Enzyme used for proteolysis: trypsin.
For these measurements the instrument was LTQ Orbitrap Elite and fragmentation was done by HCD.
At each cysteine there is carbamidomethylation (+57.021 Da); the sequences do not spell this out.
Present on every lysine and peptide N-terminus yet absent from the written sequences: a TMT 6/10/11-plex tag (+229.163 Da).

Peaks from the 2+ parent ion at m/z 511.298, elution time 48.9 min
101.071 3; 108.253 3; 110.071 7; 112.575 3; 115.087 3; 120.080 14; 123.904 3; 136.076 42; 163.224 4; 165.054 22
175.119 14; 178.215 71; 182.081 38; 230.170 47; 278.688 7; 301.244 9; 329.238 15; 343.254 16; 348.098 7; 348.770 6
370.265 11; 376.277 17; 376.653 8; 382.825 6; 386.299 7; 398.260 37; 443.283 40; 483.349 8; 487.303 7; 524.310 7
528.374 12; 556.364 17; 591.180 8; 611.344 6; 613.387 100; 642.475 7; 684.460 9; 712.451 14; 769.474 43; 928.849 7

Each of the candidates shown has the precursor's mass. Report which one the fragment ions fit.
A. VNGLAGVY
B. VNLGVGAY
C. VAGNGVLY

Best fit: B
The b and y ions that match come to 4 for A, 7 for B and 2 for C.

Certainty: 0.99
Annotation:
* 613.387 = b4
* 230.170 = cleaved tag
* 769.474 = b6
* 136.076 = imm. Y
* 443.283 = b2
* 182.081 = y1
* 556.364 = b3
* 329.238 = b1
* 712.451 = b5
* 528.374 = a3
* 301.244 = a1
* 684.460 = a5